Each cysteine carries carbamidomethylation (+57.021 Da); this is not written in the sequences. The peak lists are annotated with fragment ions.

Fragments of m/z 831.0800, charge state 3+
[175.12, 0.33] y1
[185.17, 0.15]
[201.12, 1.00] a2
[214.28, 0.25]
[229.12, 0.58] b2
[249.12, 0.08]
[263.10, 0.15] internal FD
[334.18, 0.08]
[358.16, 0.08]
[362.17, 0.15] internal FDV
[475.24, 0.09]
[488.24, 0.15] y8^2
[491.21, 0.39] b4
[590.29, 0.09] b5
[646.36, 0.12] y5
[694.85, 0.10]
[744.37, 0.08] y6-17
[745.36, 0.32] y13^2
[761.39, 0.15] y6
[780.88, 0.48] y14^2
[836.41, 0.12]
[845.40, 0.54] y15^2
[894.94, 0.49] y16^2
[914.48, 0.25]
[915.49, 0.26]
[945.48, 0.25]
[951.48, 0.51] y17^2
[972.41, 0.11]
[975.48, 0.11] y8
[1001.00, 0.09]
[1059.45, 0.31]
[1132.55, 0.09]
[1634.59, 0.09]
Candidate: DIFDVLVEAGQTIDVDDSRVER
How sure: 99%
Mods: none | Mass error: -2.3 ppm | Intensity explained: 70% | Cleavages seen: 11 of 21 | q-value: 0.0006 | Taxon: Dreissena polymorpha | Neutral mass: 2490.218 Da | Residues the ladder does not order: D1-I2, F3-D4, G10-D14, V15-D16, S18-E21

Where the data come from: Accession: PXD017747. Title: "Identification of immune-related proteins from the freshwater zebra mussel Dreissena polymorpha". The sample was obtained from Dreissena polymorpha. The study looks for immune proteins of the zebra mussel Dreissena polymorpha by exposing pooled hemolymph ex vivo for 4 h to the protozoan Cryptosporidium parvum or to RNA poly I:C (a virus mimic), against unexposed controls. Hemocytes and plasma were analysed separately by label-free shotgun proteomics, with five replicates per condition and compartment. Proteins were digested with trypsin. Note that the instrument was Q Exactive HF.